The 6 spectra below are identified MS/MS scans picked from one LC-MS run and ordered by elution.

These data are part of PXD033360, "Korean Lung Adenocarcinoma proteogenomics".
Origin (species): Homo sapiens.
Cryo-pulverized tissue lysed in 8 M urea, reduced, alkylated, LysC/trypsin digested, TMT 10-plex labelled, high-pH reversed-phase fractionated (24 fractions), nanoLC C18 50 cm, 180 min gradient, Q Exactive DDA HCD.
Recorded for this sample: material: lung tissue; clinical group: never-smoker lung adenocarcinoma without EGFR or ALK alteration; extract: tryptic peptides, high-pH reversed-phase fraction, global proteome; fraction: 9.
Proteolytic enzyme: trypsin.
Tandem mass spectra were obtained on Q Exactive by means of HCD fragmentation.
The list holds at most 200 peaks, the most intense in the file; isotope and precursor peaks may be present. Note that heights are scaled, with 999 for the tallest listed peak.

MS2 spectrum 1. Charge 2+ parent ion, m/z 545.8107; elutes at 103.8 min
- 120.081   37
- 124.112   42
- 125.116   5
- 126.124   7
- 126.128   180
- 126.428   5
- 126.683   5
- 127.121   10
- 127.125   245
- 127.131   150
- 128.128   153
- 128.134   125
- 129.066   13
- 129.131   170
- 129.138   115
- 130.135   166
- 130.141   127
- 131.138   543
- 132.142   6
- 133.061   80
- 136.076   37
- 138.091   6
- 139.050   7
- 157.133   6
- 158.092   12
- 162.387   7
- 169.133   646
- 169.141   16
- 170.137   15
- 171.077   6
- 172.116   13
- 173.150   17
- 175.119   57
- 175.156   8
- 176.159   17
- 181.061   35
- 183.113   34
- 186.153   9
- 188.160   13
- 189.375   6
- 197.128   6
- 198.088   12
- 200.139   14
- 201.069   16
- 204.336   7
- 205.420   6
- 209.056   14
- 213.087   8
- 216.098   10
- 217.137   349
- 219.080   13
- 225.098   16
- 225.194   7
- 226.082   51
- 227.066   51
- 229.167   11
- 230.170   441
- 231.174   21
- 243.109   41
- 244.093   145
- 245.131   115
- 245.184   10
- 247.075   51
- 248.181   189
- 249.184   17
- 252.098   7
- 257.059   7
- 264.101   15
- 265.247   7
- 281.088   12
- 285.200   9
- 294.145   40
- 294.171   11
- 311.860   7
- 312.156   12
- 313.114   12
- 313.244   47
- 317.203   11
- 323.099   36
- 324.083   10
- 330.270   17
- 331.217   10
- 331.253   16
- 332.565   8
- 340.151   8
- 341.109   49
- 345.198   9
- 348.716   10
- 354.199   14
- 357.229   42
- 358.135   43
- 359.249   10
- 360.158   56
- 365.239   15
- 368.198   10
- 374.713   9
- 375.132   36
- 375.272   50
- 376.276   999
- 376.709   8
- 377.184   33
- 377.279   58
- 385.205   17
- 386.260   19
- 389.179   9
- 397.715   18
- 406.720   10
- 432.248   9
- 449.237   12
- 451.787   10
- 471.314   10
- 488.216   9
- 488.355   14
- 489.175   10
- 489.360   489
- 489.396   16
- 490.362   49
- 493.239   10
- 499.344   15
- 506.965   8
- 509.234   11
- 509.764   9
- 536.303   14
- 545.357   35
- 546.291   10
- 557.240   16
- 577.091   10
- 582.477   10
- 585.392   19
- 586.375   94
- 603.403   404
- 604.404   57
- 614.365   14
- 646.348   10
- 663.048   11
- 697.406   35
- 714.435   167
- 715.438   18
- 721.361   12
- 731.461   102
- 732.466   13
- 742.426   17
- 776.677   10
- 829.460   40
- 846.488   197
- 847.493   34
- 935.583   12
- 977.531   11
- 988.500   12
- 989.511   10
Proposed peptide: LMDQNLK(+229.16) (prob. 99%)
Elemental formula: C44[13C]4H84N11[15N]O14S
Precursor mass error: +1.2 ppm
Intensity explained: 70%
Interpreted peaks:
376.276,y1
131.138,reporter
489.360,y2
230.170,intact tag
603.403,y3
217.137,a2
127.125,reporter
846.488,y5
126.128,reporter
129.131,reporter
714.435,y4-NH3
130.135,reporter
128.128,reporter
127.131,reporter
244.093,int. DQ
130.141,reporter
128.134,reporter
129.138,reporter
245.131,b2
731.461,y4
586.375,y3-NH3
377.279,y1 M+1
604.404,y3 M+1
360.158,b3
247.075,int. MD
490.362,y2 M+1
358.135,int. DQN
243.109,int. QN
829.460,y5-NH3
375.132,int. MDQ
847.493,y5 M+1
231.174,intact tag M+1
585.392,y3-H2O
715.438,y4-NH3 M+1
219.080,int. MD-CO
732.466,y4 M+1
977.531,y6
489.175,int. MDQN
216.098,int. DQ-CO
127.121,reporter
359.249,y1-NH3
488.216,b4
126.124,reporter
132.142,reporter M+1

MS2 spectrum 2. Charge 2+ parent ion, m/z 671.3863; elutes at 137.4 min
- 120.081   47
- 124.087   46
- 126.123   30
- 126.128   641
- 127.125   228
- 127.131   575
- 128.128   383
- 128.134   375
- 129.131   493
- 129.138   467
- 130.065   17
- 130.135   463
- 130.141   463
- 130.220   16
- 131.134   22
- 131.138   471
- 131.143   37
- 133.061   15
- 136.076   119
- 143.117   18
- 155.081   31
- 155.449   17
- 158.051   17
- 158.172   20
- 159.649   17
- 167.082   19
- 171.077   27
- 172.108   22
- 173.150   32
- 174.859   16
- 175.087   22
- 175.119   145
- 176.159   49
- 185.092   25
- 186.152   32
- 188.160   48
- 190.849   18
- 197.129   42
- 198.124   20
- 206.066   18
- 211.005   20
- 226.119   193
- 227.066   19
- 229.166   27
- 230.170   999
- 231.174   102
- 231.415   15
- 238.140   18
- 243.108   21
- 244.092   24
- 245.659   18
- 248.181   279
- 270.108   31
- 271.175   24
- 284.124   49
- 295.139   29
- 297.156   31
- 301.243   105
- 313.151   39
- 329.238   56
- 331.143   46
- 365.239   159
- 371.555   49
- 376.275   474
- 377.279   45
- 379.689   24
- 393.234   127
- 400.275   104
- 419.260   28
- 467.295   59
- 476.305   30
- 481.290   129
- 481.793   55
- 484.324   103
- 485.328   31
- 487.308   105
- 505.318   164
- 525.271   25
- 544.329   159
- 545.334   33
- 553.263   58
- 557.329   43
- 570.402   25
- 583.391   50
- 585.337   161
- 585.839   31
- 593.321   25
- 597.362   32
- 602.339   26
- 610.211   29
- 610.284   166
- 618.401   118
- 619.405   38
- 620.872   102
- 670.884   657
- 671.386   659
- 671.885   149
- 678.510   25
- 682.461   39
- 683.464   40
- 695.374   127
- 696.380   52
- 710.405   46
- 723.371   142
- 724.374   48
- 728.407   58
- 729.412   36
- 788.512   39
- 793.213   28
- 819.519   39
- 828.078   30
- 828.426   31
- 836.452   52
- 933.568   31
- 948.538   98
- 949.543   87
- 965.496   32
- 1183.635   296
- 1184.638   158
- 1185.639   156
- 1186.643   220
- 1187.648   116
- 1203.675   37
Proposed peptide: (+229.16)-YC(+57.02)GILEK(+229.16) selected as M+1 (prob. 98%)
Elemental formula: C55[13C]8H103N11[15N]2O16S
Intensity explained: 68%
Interpreted peaks:
230.170,intact tag
671.386,p^2 M+1
670.884,p^2
126.128,reporter
127.131,reporter
129.131,reporter
376.275,y1
131.138,reporter
129.138,reporter
130.135,reporter
130.141,reporter
128.128,reporter
128.134,reporter
127.125,reporter
610.284,b3
505.318,y2
365.239,a1
671.885,p^2 M+2
723.371,b4
695.374,a4
393.234,b1
136.076,Y immonium
618.401,y3
487.308,y2-H2O
231.174,intact tag M+1
948.538,y6
949.543,y6 M+1
553.263,b2
836.452,b5
696.380,a4 M+1
724.374,b4 M+1
331.143,int. C(+57.02)GI
377.279,y1 M+1
788.512,y5
619.405,y3 M+1
131.143,reporter
965.496,b6
126.123,reporter
525.271,a2
131.134,reporter

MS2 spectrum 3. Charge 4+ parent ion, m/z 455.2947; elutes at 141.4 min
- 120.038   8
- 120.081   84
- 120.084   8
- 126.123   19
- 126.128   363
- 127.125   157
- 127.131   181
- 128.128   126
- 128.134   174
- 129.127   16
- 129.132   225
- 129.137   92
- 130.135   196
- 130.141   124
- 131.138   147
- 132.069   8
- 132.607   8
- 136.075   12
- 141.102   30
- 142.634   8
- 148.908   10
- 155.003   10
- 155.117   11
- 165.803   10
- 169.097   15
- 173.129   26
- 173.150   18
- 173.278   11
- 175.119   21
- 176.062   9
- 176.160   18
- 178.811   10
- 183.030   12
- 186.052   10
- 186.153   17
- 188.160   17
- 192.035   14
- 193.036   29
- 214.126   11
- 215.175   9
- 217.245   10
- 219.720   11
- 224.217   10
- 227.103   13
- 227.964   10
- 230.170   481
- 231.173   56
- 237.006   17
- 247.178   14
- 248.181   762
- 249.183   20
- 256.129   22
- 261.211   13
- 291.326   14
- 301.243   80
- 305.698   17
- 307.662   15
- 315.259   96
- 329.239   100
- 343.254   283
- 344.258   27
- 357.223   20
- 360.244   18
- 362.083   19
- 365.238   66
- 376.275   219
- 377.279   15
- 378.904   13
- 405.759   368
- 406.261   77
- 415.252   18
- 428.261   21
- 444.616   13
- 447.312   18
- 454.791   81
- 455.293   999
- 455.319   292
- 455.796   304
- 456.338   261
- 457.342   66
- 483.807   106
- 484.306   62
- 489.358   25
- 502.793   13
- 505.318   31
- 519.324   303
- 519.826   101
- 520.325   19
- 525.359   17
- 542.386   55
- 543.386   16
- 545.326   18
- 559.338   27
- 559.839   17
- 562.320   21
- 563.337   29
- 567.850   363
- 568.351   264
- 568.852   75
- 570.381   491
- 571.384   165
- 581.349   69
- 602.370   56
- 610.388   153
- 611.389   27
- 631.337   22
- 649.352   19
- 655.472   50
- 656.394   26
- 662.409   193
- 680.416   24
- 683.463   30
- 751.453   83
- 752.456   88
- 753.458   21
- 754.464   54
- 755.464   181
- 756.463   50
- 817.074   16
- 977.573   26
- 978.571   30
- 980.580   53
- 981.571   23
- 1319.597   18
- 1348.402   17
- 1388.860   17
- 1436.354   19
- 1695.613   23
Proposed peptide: (+229.16)-LLNLPASLRPHK(+229.16) selected as M+1 (prob. 99%)
Elemental formula: C78[13C]8H147N21[15N]2O19
Intensity explained: 50%
Interpreted peaks:
570.381,b3
230.170,intact tag
567.850,y8^2
126.128,reporter
519.324,y7^2
343.254,b1
568.351,y8^2 M+1
129.132,reporter
376.275,y1
130.135,reporter
127.131,reporter
128.134,reporter
571.384,b3 M+1
127.125,reporter
610.388,y3
131.138,reporter
128.128,reporter
130.141,reporter
483.807,y6^2
519.826,y7^2 M+1
315.259,a1
129.137,reporter
568.852,y8^2 M+2
484.306,y6^2 M+1
231.173,intact tag M+1
542.386,a3
655.472,a4
683.463,b4
611.389,y3 M+1
559.338,y8-NH3^2
344.258,b1 M+1
256.129,int. PAS
428.261,int. ASLR
357.223,int. SLR
520.325,y7^2 M+2
126.123,reporter
559.839,y8-NH3^2 M+1
305.698,y3^2
543.386,a3 M+1
129.127,reporter
377.279,y1 M+1
378.904,y8^3

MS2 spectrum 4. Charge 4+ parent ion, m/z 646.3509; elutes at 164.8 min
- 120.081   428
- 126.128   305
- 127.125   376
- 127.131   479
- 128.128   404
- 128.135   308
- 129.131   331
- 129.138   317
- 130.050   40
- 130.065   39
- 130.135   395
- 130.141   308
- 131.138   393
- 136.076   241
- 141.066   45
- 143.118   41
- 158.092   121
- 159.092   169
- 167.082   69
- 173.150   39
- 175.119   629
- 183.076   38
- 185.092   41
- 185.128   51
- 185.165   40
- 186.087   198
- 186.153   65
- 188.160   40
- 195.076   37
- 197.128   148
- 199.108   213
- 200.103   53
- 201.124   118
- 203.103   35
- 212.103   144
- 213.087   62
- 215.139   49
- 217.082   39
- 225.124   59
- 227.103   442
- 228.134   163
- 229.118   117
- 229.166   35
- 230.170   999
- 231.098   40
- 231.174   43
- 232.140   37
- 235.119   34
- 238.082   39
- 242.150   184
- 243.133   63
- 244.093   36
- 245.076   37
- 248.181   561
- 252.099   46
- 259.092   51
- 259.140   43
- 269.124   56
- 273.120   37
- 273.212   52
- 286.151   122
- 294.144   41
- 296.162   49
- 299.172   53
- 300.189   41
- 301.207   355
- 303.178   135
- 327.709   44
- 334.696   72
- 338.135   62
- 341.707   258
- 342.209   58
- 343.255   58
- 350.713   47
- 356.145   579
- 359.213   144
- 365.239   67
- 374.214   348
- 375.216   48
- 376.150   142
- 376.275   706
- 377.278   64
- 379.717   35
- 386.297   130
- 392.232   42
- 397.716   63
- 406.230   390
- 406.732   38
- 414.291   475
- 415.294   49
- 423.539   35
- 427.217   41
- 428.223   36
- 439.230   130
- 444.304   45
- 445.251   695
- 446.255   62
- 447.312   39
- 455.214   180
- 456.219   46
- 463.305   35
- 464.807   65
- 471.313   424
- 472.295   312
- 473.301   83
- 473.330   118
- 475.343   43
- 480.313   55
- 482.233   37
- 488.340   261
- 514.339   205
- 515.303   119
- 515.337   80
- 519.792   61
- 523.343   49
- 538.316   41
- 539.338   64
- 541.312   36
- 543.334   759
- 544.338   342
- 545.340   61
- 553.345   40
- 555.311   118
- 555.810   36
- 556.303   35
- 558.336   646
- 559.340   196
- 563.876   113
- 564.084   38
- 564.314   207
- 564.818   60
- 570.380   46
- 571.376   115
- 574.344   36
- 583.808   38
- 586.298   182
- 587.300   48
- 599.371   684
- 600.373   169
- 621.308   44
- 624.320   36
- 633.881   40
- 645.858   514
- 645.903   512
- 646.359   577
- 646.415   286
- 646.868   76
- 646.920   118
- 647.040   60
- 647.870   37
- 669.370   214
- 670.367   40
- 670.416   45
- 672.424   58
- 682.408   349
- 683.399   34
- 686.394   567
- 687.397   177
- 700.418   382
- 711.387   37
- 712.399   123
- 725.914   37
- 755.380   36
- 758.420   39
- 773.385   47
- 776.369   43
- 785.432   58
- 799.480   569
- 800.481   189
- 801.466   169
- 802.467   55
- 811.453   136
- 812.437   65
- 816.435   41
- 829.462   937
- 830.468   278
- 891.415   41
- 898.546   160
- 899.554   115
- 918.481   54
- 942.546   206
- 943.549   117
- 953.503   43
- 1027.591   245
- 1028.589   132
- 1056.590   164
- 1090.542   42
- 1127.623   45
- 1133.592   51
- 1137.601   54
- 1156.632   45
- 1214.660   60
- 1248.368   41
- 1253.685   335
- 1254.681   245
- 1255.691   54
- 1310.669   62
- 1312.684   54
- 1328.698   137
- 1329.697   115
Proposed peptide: (+229.16)-AIGQTELNASNPEEVLQLAAQR selected as M+1 (prob. 99%)
Elemental formula: C107[13C]4H186N31[15N]O38
Intensity explained: 61%
Interpreted peaks:
230.170,intact tag
829.462,b6
445.251,y4
599.371,b4
558.336,y5
175.119,y1
356.145,int. PEE
799.480,y7
686.394,y6
127.131,reporter
414.291,b2
227.103,int. PE
471.313,b3
128.128,reporter
130.135,reporter
131.138,reporter
700.418,b5
127.125,reporter
301.207,b1
682.408,b5-H2O
374.214,y3
1253.685,y11
129.131,reporter
129.138,reporter
130.141,reporter
128.135,reporter
126.128,reporter
830.468,b6 M+1
1027.591,y9
1254.681,y11 M+1
669.370,y6-NH3
199.108,int. PE-CO
942.546,b7
186.087,int. GQ
559.340,y5 M+1
800.481,y7 M+1
242.150,int. LQ
455.214,int. PEEV
687.397,y6 M+1
600.373,b4 M+1
801.466,a6
1056.590,b8
228.134,int. LN
898.546,y8
212.103,int. NP
1328.698,b11
811.453,b6-H2O
303.178,y2
1028.589,a8
386.297,a2
286.151,y2-NH3
158.092,y1-NH3
201.124,int. EV-CO
229.118,int. EV
943.549,b7 M+1
899.554,y8 M+1
1329.697,b11 M+1
571.376,a4
812.437,b6-NH3
243.133,int. EL
338.135,int. PEE-H2O
213.087,int. TE-H2O
446.255,y4 M+1
1214.660,b10
225.124,int. EL-H2O
672.424,a5
802.467,a6 M+1
1255.691,y11 M+2
200.103,int. AQ
299.172,int. IGQ
273.212,a1
259.092,int. EE
185.128,int. LA
215.139,int. EL-CO
415.294,b2 M+1
375.216,y3 M+1
456.219,int. PEEV M+1
1156.632,y10
1127.623,b9
231.174,intact tag M+1
231.098,int. TE
273.120,int. NAS
541.312,y5-NH3
203.103,int. TE-CO
683.399,b5-NH3

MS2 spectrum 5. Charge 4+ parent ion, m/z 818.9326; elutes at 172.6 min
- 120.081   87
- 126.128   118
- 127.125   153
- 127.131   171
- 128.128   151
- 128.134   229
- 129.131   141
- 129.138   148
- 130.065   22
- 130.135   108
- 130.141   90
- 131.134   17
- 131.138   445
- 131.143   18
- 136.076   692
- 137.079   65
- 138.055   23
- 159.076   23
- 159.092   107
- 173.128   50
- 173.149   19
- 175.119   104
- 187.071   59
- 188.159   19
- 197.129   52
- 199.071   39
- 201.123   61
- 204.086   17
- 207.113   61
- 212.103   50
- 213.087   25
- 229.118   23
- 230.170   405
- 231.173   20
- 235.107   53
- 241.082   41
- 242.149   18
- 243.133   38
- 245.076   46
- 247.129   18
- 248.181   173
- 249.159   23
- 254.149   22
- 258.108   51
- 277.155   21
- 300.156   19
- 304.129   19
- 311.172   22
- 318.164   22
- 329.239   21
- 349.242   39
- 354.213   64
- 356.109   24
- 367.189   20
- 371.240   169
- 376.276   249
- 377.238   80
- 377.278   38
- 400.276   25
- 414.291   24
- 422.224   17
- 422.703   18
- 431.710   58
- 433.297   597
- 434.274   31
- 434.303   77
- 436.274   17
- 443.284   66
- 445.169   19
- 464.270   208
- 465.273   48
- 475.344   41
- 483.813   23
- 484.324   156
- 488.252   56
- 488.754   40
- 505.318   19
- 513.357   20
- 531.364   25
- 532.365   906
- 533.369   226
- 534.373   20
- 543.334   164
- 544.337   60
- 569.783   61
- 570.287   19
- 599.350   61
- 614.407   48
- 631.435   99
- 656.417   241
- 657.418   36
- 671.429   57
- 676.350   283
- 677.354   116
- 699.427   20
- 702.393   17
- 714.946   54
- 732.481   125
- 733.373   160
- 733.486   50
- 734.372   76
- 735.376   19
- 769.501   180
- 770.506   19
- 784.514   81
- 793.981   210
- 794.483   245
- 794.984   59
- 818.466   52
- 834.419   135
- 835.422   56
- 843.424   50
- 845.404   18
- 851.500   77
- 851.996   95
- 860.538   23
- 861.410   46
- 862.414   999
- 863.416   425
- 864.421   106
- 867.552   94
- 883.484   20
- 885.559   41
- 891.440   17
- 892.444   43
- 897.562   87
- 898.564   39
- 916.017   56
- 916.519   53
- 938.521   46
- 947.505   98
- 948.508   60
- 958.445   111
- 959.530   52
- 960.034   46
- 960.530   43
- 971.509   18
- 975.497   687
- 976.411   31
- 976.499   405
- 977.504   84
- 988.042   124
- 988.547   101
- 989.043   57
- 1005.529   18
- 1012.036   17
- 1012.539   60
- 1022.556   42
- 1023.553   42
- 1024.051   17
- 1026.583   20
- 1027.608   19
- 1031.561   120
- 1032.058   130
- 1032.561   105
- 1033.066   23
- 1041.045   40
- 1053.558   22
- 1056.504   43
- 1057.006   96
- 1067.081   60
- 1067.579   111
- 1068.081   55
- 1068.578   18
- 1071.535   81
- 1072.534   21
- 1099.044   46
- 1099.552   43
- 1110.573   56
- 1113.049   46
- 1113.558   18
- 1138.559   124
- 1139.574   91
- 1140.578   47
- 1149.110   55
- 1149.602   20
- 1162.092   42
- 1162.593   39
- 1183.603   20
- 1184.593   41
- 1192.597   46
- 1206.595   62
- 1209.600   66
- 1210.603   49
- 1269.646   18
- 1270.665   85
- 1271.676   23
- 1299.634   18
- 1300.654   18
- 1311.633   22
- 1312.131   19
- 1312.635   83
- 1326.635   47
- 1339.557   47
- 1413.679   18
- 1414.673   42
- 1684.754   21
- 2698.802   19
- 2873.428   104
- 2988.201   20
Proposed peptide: (+229.16)-FSPDGELYASGSEDGTLRLWQTVVGK(+229.16) selected as M+2 (prob. 99%)
Elemental formula: C141[13C]8H230N34[15N]2O46
Intensity explained: 75%
Interpreted peaks:
862.414,b6
532.365,y3
136.076,Y immonium
975.497,b7
433.297,y2
131.138,reporter
863.416,b6 M+1
230.170,intact tag
976.499,b7 M+1
676.350,b4
376.276,y1
794.483,y12^2 M+1
128.134,reporter
533.369,y3 M+1
793.981,y12^2
464.270,b2
127.131,reporter
371.240,int. TLR
733.373,b5
484.324,int. TLRL
127.125,reporter
128.128,reporter
129.138,reporter
129.131,reporter
834.419,a6
1032.058,y17^2 M+1
732.481,y5
1138.559,b8
988.042,y16^2
1031.561,y17^2
126.128,reporter
677.354,b4 M+1
1067.579,y18^2 M+1
130.135,reporter
159.092,W immonium
864.421,b6 M+2
1032.561,y17^2 M+2
988.547,y16^2 M+1
631.435,y4
947.505,a7
1057.006,b18^2 M+1
851.996,y13^2 M+1
130.141,reporter
120.081,F immonium
977.504,b7 M+2
1312.635,b22-H2O^2 M+2
377.238,b1
851.500,y13^2
434.303,y2 M+1
734.372,b5 M+1
1209.600,b9
137.079,Y immonium M+1
207.113,int. YA-CO
201.123,int. TV
1067.081,y18^2
948.508,a7 M+1
187.071,int. GE
794.984,y12^2 M+2
989.043,y16^2 M+2
1110.573,a8
835.422,a6 M+1
916.017,y14^2
1068.081,y18^2 M+2
714.946,y10^2
916.519,y14^2 M+1
235.107,int. YA
959.530,y15^2
173.128,int. TV-CO
733.486,y5 M+1
1210.603,b9 M+1
465.273,b2 M+1
614.407,y4-NH3
245.076,int. ED
960.034,y15^2 M+1
1113.049,b19^2
1056.504,b18^2
960.530,y15^2 M+2
1022.556,y17-H2O^2
349.242,a1
377.278,y1 M+1
243.133,int. EL
213.087,int. PD
249.159,int. LY-CO
1033.066,y17^2 M+3
159.076,int. AS
860.538,y6
1311.633,b22-H2O^2
277.155,int. LY
1684.754,b14
534.373,y3 M+2
231.173,intact tag M+1
1312.131,b22-H2O^2 M+1
735.376,b5 M+2
300.156,int. GEL
131.143,reporter
1068.578,y18^2 M+3
1113.558,b19^2 M+1
131.134,reporter
436.274,a2

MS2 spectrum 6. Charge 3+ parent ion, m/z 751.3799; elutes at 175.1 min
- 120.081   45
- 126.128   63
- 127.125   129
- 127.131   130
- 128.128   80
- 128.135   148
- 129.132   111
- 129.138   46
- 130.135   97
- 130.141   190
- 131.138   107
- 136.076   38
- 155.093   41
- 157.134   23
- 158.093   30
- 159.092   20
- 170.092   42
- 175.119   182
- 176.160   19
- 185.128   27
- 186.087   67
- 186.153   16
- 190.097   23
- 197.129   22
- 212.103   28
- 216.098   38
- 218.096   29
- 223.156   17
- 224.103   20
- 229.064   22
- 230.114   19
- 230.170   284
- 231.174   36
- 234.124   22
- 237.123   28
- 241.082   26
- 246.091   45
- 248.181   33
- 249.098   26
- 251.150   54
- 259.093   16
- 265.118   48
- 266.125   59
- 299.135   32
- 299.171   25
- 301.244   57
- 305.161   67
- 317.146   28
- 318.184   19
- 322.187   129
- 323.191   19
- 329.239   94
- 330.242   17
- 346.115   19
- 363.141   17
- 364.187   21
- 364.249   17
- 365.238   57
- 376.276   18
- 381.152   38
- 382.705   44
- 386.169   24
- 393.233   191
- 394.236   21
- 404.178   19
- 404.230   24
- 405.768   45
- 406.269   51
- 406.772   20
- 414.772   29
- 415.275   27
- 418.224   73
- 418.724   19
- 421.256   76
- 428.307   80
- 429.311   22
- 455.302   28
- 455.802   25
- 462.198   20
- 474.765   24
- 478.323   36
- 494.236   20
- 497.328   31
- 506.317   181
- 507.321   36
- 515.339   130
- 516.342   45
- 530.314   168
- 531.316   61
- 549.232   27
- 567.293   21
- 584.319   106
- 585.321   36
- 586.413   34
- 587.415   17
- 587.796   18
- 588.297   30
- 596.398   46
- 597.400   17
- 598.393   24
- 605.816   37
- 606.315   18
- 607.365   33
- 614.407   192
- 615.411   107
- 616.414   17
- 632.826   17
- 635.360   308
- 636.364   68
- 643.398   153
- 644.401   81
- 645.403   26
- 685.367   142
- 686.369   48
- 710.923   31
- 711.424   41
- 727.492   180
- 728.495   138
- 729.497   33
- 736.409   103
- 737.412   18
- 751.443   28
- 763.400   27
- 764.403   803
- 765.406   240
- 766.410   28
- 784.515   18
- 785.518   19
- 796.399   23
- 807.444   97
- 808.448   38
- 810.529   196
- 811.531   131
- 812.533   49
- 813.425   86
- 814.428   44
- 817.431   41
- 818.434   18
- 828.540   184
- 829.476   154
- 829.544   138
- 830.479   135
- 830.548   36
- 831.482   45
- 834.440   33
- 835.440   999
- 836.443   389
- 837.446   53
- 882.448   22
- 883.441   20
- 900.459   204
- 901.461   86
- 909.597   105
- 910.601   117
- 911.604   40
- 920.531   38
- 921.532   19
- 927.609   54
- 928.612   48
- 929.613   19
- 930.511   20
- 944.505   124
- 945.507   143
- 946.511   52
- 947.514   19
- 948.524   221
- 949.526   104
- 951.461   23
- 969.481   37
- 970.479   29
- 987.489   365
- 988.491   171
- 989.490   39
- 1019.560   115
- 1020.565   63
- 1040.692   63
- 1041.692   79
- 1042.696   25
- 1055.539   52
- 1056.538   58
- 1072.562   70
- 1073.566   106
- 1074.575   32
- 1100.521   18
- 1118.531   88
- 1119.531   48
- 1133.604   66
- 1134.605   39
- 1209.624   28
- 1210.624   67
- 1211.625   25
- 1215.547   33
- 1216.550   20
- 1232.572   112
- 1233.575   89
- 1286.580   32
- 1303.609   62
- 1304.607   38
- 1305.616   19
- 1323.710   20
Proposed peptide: (+229.16)-YIEEALANMSSQTYVFR selected as M+1 (prob. 99%)
Elemental formula: C98[13C]4H156N23[15N]O31S
Intensity explained: 62%
Interpreted peaks:
835.440,b5
764.403,b4
836.443,b5 M+1
987.489,y8
635.360,b3
230.170,intact tag
765.406,b4 M+1
948.524,b6
900.459,y7
393.233,b1
130.141,reporter
175.119,y1
506.317,b2
988.491,y8 M+1
128.135,reporter
685.367,y5
127.131,reporter
127.125,reporter
322.187,y2
1019.560,b7
1232.572,y10
129.132,reporter
131.138,reporter
584.319,y4
949.526,b6 M+1
736.409,a4
130.135,reporter
807.444,a5
1233.575,y10 M+1
1118.531,y9
901.461,y7 M+1
813.425,y6
128.128,reporter
421.256,y3
636.364,b3 M+1
305.161,y2-NH3
186.087,int. AN
1133.604,b8
126.128,reporter
1020.565,b7 M+1
1303.609,y11
365.238,a1
837.446,b5 M+2
265.118,int. TY
686.369,y5 M+1
1119.531,y9 M+1
129.138,reporter
246.091,int. NM
120.081,F immonium
814.428,y6 M+1
817.431,b5-H2O
1134.605,b8 M+1
989.490,y8 M+2
808.448,a5 M+1
1304.607,y11 M+1
136.076,Y immonium
920.531,a6
216.098,int. SQ
969.481,y8-H2O
478.323,a2
585.321,y4 M+1
231.174,intact tag M+1
507.321,b2 M+1
1215.547,y10-NH3
607.365,a3
1286.580,y11-NH3
299.135,int. SQT-H2O
158.093,y1-NH3
970.479,y8-H2O M+1
218.096,int. NM-CO
237.123,int. TY-CO
212.103,int. QT-H2O
317.146,int. SQT
766.410,b4 M+2
185.128,int. AL
241.082,int. EE-H2O
299.171,int. LAN
404.230,y3-NH3
157.134,int. AL-CO
796.399,y6-NH3
882.448,y7-H2O
364.187,int. TYV
567.293,y4-NH3
394.236,b1 M+1
930.511,b6-H2O
1216.550,y10-NH3 M+1
921.532,a6 M+1
1305.616,y11 M+2
404.178,int. SSQT
323.191,y2 M+1
230.114,int. QT
1100.521,y9-H2O
737.412,a4 M+1
818.434,b5-H2O M+1
259.093,int. EE